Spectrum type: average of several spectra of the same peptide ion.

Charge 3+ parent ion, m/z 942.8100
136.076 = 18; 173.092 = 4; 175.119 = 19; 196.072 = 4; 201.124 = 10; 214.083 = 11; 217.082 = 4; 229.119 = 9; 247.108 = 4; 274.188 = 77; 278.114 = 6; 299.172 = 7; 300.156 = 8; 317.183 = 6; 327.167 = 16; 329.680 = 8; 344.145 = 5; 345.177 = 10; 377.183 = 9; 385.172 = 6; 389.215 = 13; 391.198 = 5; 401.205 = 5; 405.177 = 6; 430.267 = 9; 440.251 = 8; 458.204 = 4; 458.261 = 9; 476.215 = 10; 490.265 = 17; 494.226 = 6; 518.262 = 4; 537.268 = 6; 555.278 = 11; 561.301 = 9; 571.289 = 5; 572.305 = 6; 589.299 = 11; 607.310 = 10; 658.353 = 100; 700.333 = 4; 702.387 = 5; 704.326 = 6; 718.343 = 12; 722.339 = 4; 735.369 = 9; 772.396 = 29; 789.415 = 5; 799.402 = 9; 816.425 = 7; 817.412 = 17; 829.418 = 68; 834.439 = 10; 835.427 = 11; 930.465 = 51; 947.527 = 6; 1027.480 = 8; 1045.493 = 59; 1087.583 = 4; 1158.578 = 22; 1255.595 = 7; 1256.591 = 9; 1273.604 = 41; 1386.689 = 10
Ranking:
1) GSSLLNYVLGTYTAIDLDTGNPATDVR - confident
Mods: none; Formula: C123H196N32O44; Intensity explained: 87%; Bond coverage: 19 of 26; Protein: Desmoglein-4 (DSG4, Q86SJ6)
Assigned peaks:
ion	m/z
Imm-Y	136.076
internal TA	173.092
y1	175.119
internal SL	201.124
b3-H2O	214.083
internal DT	217.082
internal ID	229.119
y2	274.188
internal NY	278.114
internal AID	300.156
a4	317.183
b4-H2O	327.167
y6^2	329.680
internal DLD	344.145
b4	345.177
internal NYV	377.183
internal PATD	385.172
y3	389.215
internal LNY	391.198
internal TAID	401.205
a5	430.267
b5-H2O	440.251
b5	458.261
y4	490.265
b6-NH3	555.278
y5	561.301
b6	572.305
y6	658.353
b7-NH3	718.343
b7	735.369
y7	772.396
b8-H2O	816.425
b8-NH3	817.412
y8	829.418
b8	834.439
y9	930.465
b9	947.527
y10-H2O	1027.480
y10	1045.493
b11-H2O	1087.583
y11	1158.578
y12-H2O	1255.595
y12-H2O 13C	1256.591
y12	1273.604
y13	1386.689

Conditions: Sample: Homo sapiens. Fragmentation by HCD.